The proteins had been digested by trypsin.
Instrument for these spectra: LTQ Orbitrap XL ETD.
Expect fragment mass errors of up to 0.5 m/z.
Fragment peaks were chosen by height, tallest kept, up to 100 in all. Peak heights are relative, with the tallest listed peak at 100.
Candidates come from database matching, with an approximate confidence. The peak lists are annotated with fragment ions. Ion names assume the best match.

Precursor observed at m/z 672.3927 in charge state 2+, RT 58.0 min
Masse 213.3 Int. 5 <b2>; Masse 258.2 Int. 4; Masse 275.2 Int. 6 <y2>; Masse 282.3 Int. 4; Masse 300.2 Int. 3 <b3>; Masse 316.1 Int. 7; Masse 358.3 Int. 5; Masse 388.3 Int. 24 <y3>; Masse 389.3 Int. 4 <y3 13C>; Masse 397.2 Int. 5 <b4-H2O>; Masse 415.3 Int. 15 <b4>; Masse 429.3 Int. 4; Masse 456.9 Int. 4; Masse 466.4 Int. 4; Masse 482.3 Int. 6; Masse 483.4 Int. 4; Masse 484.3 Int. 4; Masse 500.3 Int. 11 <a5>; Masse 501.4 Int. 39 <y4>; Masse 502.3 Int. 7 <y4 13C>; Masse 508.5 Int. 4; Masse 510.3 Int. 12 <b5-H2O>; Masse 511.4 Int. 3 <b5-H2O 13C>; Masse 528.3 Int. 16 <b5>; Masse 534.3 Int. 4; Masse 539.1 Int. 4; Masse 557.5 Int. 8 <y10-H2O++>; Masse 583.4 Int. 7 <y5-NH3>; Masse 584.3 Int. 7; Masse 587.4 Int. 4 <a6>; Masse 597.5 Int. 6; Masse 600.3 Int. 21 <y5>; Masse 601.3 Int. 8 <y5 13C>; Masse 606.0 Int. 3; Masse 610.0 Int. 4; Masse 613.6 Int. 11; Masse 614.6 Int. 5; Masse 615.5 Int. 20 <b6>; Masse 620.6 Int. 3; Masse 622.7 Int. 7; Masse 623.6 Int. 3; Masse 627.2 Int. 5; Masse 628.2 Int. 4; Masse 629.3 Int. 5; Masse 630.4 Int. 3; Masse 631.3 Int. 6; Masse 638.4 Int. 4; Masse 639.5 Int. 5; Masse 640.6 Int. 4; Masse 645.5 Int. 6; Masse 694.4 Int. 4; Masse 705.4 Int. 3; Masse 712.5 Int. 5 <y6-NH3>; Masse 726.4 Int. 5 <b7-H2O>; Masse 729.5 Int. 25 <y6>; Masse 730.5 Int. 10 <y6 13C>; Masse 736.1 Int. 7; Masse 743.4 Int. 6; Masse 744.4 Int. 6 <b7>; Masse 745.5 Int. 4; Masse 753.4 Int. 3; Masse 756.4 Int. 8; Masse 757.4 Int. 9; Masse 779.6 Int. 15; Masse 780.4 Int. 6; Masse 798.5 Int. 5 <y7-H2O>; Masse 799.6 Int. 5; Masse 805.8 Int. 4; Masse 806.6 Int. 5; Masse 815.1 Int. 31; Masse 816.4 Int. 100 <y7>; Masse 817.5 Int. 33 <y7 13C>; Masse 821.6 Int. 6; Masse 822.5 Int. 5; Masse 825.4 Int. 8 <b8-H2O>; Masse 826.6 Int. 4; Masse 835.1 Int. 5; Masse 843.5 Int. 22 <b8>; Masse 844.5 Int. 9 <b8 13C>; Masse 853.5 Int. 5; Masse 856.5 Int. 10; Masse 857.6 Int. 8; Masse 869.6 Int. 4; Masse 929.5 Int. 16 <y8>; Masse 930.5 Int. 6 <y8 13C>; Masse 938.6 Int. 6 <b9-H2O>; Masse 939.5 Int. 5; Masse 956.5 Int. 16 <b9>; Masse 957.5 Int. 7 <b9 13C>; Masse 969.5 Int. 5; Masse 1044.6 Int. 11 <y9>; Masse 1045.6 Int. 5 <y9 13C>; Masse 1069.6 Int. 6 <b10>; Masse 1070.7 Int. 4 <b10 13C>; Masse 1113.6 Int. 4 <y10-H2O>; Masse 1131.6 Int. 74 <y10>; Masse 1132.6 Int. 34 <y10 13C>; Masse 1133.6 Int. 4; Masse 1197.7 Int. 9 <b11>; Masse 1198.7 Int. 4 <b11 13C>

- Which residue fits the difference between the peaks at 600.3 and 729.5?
  The match is glutamate (E): gap 129.2, residue mass 129.0.

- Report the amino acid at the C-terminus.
  Residue: lysine (K).

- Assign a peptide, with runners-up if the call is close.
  {"VLSDISEVILQK": "99%"}

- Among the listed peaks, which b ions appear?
  b2, b3, b4, b5, b6, b7, b8, b9, b10 and b11.